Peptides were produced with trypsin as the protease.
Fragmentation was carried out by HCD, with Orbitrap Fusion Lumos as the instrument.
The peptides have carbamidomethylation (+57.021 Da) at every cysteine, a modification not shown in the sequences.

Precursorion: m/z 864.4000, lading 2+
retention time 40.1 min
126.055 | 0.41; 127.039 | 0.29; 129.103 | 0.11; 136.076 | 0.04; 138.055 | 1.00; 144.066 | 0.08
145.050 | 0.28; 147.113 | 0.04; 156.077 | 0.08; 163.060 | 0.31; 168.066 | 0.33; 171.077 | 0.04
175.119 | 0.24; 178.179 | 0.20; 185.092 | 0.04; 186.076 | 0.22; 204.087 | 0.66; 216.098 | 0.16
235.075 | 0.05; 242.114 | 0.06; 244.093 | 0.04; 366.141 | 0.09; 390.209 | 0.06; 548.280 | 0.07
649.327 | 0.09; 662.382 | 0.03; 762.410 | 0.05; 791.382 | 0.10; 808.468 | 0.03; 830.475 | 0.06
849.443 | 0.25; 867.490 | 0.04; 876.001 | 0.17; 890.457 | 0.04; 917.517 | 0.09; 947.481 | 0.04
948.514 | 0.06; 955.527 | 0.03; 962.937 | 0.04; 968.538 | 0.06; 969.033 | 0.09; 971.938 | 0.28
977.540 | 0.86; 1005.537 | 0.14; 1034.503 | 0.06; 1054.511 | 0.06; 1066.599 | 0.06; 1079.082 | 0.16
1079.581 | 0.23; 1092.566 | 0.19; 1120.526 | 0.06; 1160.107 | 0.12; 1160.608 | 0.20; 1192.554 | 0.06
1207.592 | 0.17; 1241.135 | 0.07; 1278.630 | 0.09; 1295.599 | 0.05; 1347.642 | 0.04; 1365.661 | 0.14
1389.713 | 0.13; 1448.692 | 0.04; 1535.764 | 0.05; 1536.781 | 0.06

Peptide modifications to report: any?
Yes, namely oxidation on M3.

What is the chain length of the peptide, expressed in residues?
A total of 17 residues.

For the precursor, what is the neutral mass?
M = (m/z − 1.00728) × 2 = 1726.785 Da.

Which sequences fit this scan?
- SQM[Oxidation]SADSGVSLTSASQR | 0.99

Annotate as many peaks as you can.
175.119 y1, 390.209 y3, 548.280 y5, 649.327 y6, 762.410 y7, 849.443 y8, 948.514 y9, 1005.537 y10, 1092.566 y11, 1207.592 y12, 1278.630 y13, 1365.661 y14, 216.098 b2, 1347.642 y14-H2O, 1448.692 y15-CH4SO

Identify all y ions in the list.
y1, y3, y5, y6, y7, y8, y9, y10, y11, y12, y13 and y14.

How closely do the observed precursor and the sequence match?
The mass error is +3.6 ppm, as the calculated m/z is 864.3969.